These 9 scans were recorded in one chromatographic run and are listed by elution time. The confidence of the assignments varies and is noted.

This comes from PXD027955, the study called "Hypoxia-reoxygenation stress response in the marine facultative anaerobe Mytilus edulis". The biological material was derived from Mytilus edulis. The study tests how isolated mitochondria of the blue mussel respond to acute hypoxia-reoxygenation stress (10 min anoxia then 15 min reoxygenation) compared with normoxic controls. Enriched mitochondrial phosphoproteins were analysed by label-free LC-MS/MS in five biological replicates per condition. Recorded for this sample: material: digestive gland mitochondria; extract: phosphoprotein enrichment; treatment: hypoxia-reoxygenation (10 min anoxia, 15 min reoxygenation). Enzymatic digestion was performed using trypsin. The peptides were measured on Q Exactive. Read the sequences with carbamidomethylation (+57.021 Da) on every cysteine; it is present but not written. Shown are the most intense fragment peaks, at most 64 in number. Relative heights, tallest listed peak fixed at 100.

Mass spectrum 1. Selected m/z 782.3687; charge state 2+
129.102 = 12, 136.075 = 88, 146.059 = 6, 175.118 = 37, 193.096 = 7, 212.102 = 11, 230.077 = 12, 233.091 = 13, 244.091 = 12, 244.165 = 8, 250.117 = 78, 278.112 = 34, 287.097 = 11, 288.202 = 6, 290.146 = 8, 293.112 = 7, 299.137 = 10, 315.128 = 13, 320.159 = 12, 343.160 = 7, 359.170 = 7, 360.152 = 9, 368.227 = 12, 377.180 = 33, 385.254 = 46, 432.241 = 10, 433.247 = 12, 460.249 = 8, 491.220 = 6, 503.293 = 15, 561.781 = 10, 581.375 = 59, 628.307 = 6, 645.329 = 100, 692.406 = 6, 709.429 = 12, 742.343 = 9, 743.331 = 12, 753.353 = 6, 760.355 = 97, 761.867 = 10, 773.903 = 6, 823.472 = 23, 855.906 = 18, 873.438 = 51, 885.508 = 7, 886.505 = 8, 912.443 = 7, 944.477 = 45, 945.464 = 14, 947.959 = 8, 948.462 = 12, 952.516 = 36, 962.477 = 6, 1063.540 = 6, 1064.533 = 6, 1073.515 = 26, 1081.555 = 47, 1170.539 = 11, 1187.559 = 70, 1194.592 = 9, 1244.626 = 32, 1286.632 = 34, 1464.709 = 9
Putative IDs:
1. NYVNEAIN(+0.98)GQGIDR (secure)
Chemical formula: C65H102N20O25 | Precursor error: -6.2 ppm | Intensity explained: 59% | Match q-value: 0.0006 | From protein: Carnitine O-acetyltransferase (MEDL_67264, A0A8S3VE65) | Position in protein: 452-465
Peaks accounted for: imm Y at 136.075 | y1 at 175.118 | int(NE) at 244.091 | a2 at 250.117 | b2 at 278.112 | y2 at 290.146 | int(NEA) at 315.128 | int(VNE) at 343.160 | b3-H2O at 359.170 | b3-NH3 at 360.152 | b3 at 377.180 | y4 at 460.249 | b4 at 491.220 | y6-NH3 at 628.307 | y6 at 645.329 | y7-H2O at 742.343 | y7-NH3 at 743.331 | y7 at 760.355 | y8 at 873.438 | y9 at 944.477 | y10 at 1073.515 | y11-NH3 at 1170.539 | y11 at 1187.559 | y12 at 1286.632

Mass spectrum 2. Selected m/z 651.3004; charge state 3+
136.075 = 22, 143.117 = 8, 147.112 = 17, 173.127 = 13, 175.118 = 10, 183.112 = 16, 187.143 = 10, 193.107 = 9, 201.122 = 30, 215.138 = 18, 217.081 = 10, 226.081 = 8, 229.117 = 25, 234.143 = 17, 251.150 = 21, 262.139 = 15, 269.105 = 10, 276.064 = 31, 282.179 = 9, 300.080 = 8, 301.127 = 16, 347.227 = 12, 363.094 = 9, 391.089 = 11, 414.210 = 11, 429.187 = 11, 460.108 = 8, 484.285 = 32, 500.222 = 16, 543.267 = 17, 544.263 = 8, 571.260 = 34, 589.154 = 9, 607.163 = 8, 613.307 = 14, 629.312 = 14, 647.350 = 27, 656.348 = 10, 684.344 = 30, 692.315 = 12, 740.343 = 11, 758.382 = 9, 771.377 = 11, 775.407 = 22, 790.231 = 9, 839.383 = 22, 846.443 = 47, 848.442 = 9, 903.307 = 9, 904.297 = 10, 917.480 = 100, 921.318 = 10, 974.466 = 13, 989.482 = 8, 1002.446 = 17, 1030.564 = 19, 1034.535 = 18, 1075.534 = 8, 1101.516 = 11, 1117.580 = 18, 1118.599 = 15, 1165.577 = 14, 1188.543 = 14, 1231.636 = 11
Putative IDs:
1. IDCDSENSIAAQYHISK picked at isotope +1 (secure)
Chemical formula: C81H127N23O31S | Intensity explained: 53% | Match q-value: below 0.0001 | From protein: Thioredoxin domain-containing protein (MEDL_37520, A0A8S3T177) | Position in protein: 89-105
Peaks accounted for: imm Y at 136.075 | y1 at 147.112 | a2 at 201.122 | int(SE) at 217.081 | b2 at 229.117 | y2 at 234.143 | int(HI) at 251.150 | int(DC) at 276.064 | int(YH) at 301.127 | y3 at 347.227 | int(CDS) at 363.094 | int(DCD) at 391.089 | int(YHI) at 414.210 | int(QYH) at 429.187 | y4 at 484.285 | int(AQYH) at 500.222 | y5 at 647.350 | y6-NH3 at 758.382 | y6 at 775.407 | y7 at 846.443 | b8-H2O at 903.307 | b8-NH3 at 904.297 | y8 at 917.480 | b8 at 921.318 | y9 at 1030.564 | y11 at 1231.636

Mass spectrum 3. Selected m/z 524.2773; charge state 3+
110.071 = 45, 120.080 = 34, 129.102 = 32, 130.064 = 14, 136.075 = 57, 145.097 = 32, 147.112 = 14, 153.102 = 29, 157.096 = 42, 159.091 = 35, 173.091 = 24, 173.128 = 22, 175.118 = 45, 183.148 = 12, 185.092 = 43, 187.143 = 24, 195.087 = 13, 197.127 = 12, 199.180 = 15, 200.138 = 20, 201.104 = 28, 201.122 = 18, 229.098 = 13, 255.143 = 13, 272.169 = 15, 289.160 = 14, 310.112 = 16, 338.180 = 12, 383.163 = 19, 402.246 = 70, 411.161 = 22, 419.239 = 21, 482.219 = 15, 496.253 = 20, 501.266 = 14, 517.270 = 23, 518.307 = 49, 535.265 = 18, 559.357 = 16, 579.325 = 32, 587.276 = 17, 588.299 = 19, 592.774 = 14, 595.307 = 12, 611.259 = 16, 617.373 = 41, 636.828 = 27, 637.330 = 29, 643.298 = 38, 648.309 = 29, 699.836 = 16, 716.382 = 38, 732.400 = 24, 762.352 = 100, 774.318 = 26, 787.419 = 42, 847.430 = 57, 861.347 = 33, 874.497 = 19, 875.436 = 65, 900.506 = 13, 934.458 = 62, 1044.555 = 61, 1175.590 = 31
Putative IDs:
1. SPIPMGSLAHQIYR picked at isotope +1 (secure)
Chemical formula: C70H112N20O19S | Intensity explained: 30% | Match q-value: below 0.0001 | From protein: 3-hydroxyisobutyrate dehydrogenase (MEDL_69258, A0A8S3VNM0) | Position in protein: 263-276
Peaks accounted for: imm H at 110.071 | imm Y at 136.075 | a2 at 157.096 | y1 at 175.118 | b2 at 185.092 | y2 at 338.180 | b10++ at 496.253 | y4 at 579.325 | y10++ at 588.299 | y11++ at 636.828 | y11++ iso1 at 637.330 | y5 at 716.382 | y6 at 787.419 | y7 at 900.506 | y9 at 1044.555 | y10 at 1175.590

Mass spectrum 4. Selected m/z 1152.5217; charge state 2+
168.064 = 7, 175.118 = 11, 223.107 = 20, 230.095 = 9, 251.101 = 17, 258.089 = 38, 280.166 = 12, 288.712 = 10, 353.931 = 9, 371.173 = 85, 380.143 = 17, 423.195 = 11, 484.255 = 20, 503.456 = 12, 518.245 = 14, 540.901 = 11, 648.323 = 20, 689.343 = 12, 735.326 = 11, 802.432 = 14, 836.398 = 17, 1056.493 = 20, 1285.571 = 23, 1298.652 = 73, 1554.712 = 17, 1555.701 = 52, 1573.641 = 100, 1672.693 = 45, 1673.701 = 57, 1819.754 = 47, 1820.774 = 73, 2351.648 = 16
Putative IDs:
1. LPCIFVCENNGYGMGTSVER picked at isotope +1 (probable)
Chemical formula: C97H151N27O32S3 | Intensity explained: 54% | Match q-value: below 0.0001 | From protein: Pyruvate dehydrogenase E1 component subunit alpha (MEDL_43508, A0A8S3THU1) | Position in protein: 211-230
Peaks accounted for: y1 at 175.118 | int(PC-CO) at 230.095 | int(PC) at 258.089 | b3 at 371.173 | b4 at 484.255 | int(PCIF) at 518.245 | y6 at 648.323 | y8 at 836.398 | y10 at 1056.493 | y14 at 1573.641 | y15 at 1672.693 | y15 iso1 at 1673.701 | y16 at 1819.754

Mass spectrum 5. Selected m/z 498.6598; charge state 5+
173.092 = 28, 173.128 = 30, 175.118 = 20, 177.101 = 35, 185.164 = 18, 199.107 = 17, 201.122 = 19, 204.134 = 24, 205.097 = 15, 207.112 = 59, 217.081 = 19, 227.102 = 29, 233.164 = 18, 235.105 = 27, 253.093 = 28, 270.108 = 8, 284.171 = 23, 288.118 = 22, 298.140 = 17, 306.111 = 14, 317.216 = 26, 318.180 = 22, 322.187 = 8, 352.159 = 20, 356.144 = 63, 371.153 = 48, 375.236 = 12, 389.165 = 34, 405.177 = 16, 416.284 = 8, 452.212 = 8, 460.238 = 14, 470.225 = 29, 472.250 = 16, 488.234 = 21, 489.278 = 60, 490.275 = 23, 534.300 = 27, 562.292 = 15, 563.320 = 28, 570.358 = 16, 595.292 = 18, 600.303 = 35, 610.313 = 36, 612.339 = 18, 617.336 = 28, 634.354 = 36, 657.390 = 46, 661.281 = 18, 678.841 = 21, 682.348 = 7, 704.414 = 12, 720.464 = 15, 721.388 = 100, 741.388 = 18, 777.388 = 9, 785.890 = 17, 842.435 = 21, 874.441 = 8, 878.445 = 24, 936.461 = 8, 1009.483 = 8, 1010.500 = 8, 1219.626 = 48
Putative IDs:
1. TADTVLGFIVDHPLMHETVQHK picked at isotope +1 (secure)
Chemical formula: C111H174N30O33S | Intensity explained: 32% | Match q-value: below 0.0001 | From protein: Sema domain-containing protein (MEDL_48311, A0A8S3TZ98) | Position in protein: 387-408
Peaks accounted for: b2 at 173.092 | b3-H2O at 270.108 | y2 at 284.171 | b3 at 288.118 | int(LGF) at 318.180 | int(VDH) at 352.159 | b4-H2O at 371.153 | b4 at 389.165 | a5 at 460.238 | b5-H2O at 470.225 | b5 at 488.234 | y10++ at 610.313 | y5 at 612.339 | y11++ at 678.841 | y6 at 741.388 | y13++ at 785.890 | y14++ at 842.435 | b16++ at 874.441 | y7 at 878.445 | y8 at 1009.483 | y10 at 1219.626

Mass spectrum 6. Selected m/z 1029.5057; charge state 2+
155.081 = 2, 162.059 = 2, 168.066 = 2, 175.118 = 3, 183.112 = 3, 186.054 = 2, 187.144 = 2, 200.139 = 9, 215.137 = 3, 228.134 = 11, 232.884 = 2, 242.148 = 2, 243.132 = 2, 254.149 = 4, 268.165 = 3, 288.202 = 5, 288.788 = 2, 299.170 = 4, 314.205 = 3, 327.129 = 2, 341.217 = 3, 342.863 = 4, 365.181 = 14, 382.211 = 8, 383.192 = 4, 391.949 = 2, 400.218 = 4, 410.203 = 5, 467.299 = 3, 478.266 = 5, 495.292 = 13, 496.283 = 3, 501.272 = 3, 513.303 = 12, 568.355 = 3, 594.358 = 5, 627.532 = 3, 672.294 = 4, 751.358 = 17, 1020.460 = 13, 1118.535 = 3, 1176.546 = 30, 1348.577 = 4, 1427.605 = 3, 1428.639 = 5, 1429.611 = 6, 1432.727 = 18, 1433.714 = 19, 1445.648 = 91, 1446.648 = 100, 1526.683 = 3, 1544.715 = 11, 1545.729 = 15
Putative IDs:
1. QVATLVPGDGVGPDMMNSLR picked at isotope +1 (secure)
Chemical formula: C86H145N25O29S2 | Intensity explained: 74% | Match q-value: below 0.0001 | From protein: Isocitrate dehydrogenase [NAD] subunit, mitochondrial (MEDL_6289, A0A8S3Q4Y3) | Position in protein: 51-70
Peaks accounted for: int(PG) at 155.081 | y1 at 175.118 | int(TL-CO) at 187.144 | a2 at 200.139 | int(TL) at 215.137 | b2 at 228.134 | int(VPG) at 254.149 | y2 at 288.202 | b3 at 299.170 | int(TLV) at 314.205 | int(PGDG) at 327.129 | b4-H2O at 382.211 | b4-NH3 at 383.192 | b4 at 400.218 | b5-H2O at 495.292 | b5 at 513.303 | b6-H2O at 594.358 | y6 at 751.358 | y9 at 1020.460 | y11 at 1176.546 | y14 at 1445.648 | y14 iso1 at 1446.648 | y15 at 1544.715 | y15 iso1 at 1545.729

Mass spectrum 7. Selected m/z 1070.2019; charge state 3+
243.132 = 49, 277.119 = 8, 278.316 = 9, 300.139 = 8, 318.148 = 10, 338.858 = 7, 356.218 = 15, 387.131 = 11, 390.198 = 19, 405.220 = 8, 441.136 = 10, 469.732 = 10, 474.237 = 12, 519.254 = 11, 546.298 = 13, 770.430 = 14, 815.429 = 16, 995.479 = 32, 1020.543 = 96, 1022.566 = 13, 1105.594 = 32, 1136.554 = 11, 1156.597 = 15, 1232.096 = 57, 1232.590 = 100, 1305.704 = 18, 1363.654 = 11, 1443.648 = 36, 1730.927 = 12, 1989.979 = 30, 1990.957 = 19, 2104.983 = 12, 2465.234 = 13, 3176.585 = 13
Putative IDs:
1. LELEFLPVYNPNEEEKQDPTLYASNVR picked at isotope +1 (uncertain)
Peaks accounted for: b2 at 243.132 | b3 at 356.218 | int(PVYN) at 474.237 | y5 at 546.298 | y17++ at 995.479 | y9 at 1020.543 | y21++ at 1232.096 | y21++ iso1 at 1232.590 | y17 at 1989.979

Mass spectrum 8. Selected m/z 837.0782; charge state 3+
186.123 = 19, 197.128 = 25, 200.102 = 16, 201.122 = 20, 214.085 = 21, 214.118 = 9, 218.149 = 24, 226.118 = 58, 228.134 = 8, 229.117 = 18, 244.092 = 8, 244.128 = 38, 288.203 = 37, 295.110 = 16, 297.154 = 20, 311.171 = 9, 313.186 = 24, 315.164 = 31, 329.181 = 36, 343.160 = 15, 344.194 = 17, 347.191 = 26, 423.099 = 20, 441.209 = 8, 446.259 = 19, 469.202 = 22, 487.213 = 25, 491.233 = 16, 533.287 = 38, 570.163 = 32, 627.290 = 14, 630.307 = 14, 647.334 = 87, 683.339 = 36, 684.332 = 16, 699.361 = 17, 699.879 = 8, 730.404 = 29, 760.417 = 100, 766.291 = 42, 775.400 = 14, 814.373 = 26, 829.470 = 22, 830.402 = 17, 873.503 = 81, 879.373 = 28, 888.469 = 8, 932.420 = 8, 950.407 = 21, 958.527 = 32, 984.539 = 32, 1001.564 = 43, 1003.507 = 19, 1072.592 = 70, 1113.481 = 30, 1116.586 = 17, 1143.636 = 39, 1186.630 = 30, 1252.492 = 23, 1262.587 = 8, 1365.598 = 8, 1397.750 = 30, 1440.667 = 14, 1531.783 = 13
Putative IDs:
1. GSVAGDPVFM(+15.99)CDLAAQLLNSVEAK picked at isotope +1 (secure)
Chemical formula: C107H174N28O37S2 | Intensity explained: 70% | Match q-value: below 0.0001
Peaks accounted for: int(PV) at 197.128 | int(AQ) at 200.102 | y2-NH3 at 201.122 | y2 at 218.149 | b3-H2O at 226.118 | int(LN) at 228.134 | int(DL) at 229.117 | int(AGD) at 244.092 | b3 at 244.128 | int(FM(+15.99)) at 295.110 | b4-H2O at 297.154 | int(AQL) at 313.186 | b4 at 315.164 | y3-H2O at 329.181 | int(VAGD) at 343.160 | int(PVF) at 344.194 | y3 at 347.191 | int(M(+15.99)CD) at 423.099 | y4 at 446.259 | b6-H2O at 469.202 | b6 at 487.213 | int(PVFM(+15.99)) at 491.233 | y5 at 533.287 | int(FM(+15.99)CD) at 570.163 | y6-NH3 at 630.307 | y6 at 647.334 | b8 at 683.339 | y7 at 760.417 | int(PVFM(+15.99)CD) at 766.291 | b9 at 830.402 | y8 at 873.503 | y9-NH3 at 984.539 | y9 at 1001.564 | y10 at 1072.592 | y11 at 1143.636 | b12 at 1252.492 | y14 at 1531.783

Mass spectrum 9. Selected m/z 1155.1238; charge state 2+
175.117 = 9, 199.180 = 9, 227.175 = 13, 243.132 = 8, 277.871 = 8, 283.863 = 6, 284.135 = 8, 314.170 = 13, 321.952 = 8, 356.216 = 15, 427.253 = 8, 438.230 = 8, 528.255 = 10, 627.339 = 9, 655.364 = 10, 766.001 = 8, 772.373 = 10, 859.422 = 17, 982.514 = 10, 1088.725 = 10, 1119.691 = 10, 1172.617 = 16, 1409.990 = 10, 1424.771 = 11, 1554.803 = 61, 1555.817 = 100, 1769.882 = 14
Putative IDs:
1. IIEALDVPWVSLLSLDSFYK picked at isotope +1 (probable)
Chemical formula: C111H170N22O31 | Intensity explained: 69% | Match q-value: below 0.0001 | From protein: Uridine kinase (MEDL_8648, A0A8S3Q9B0) | Position in protein: 123-142
Peaks accounted for: a2 at 199.180 | b2 at 227.175 | int(IE) at 243.132 | int(IEA) at 314.170 | b3 at 356.216 | b4 at 427.253 | y11-H2O++ at 627.339 | b6 at 655.364 | y6 at 772.373 | y7 at 859.422 | y10 at 1172.617 | y13 at 1554.803 | y13 iso1 at 1555.817